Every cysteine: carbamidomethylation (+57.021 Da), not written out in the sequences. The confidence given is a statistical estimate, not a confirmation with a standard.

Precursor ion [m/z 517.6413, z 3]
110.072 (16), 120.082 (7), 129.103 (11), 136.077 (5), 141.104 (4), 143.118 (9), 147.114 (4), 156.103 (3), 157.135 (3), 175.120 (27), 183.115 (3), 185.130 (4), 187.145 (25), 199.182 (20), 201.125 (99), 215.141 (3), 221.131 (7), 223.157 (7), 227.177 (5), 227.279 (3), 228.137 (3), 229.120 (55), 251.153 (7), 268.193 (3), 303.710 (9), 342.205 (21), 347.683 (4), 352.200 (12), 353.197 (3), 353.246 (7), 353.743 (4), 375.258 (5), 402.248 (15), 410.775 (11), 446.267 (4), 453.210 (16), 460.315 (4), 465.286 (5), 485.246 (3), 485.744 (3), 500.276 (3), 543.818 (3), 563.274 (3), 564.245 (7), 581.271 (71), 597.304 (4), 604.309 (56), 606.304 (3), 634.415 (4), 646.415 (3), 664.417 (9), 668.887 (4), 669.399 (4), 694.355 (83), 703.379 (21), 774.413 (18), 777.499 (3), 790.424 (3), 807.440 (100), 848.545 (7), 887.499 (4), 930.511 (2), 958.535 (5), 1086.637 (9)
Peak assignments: 110.072 (immonium H), 175.120 (y1+), 187.145 (a2+), 215.141 (b2+), 352.200 (b3+), 402.248 (y3+), 446.267 (y12+++), 465.286 (b4+), 543.818 (y10++), 604.309 (y5+), 646.415 (b6-H2O+), 664.417 (b6+), 668.887 (y12++), 703.379 (y6+), 774.413 (y7+), 777.499 (b7+), 848.545 (b8+), 887.499 (y8+), 958.535 (y9+), 1086.637 (y10+)
First choice: TLHIKALAVSDLNR (99%)
Mass error: +5.2 ppm
Bonds covered: 10 of 13
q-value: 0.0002
Species: Homo sapiens
Observed mass: 1549.902 Da

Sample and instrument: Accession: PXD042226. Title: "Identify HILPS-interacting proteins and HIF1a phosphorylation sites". Derived from Homo sapiens. Digestion of the proteins employed trypsin. Data were collected with HCD fragmentation on Q Exactive.